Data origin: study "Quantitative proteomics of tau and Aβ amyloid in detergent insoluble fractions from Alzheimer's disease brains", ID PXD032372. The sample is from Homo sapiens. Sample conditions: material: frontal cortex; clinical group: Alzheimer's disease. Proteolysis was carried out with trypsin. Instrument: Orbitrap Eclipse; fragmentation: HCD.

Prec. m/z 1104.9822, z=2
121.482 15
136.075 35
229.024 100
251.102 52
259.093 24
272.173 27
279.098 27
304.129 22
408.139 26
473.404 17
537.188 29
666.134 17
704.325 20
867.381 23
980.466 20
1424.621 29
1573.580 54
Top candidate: GTYFSTQDDVDLYTDSEPR (90%)
Modified residues: none
Calculated mass: 2207.9495 Da
Bonds covered: 5 of 18
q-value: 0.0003
Protein: Spermatogenesis-associated protein 2 (SPATA2, Q9UM82)
Measured neutral mass: 2207.950 Da
Interpreted peaks: 136.075: imm. Y, 272.173: y2, 304.129: b3-H2O, 704.325: y6, 867.381: y7, 980.466: y8, 1424.621: y12